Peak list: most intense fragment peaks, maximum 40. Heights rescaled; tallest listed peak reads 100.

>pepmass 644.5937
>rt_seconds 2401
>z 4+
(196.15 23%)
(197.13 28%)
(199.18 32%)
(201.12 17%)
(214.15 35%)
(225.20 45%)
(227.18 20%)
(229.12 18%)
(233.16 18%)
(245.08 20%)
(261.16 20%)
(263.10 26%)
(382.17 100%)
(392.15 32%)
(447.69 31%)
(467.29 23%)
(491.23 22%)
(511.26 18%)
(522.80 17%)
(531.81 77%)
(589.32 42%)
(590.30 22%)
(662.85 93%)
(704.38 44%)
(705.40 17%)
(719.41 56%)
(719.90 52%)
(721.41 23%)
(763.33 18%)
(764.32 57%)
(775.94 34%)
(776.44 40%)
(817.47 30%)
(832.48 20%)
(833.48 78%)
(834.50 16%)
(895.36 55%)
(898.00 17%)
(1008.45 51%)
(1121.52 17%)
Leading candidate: QLTADHDMLLIFDEVISGFRVR
ID confidence: highly likely
Other candidates: none
PTMs: none
Monoisotopic mass: 2574.3264 Da
Bonds covered: 10 of 21
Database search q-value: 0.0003
Protein match: Glutamate-1-semialdehyde 2,1-aminomutase (hemL, A0A0K2GJ57)
Species: Nitrospira moscoviensis
Identified fragments:
382.17 → b7-H2O²⁺
662.85 → y11²⁺
531.81 → y9²⁺
764.32 → b7-NH3
719.41 → y12²⁺
895.36 → b8-NH3
1008.45 → b9-NH3
704.38 → y6-NH3
589.32 → y10²⁺
776.44 → y13²⁺ 13C
214.15 → a2
775.94 → y13²⁺
199.18 → LL-CO internal
447.69 → b8-H2O²⁺
817.47 → y7-NH3
263.10 → FD internal
467.29 → y8²⁺
721.41 → y6
832.48 → y14²⁺
261.16 → IF internal
245.08 → DE internal
227.18 → LL internal
229.12 → EV internal
233.16 → IF-CO internal
511.26 → b5-H2O
763.33 → b7-H2O
898.00 → y15²⁺
201.12 → IS internal
522.80 → y9-H2O²⁺
1121.52 → b10-NH3
834.50 → y7

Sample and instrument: Taxonomy: Nitrospira moscoviensis. Recorded for this sample: strain: M-1; genome: NZ_CP011801.1; material: cells; medium: NOB mineral salts medium with nitrite; setting: membrane bioreactor, steady state; extract: membrane protein fraction (DDM solubilised). Digest: trypsin. Analysis was carried out on Q Exactive.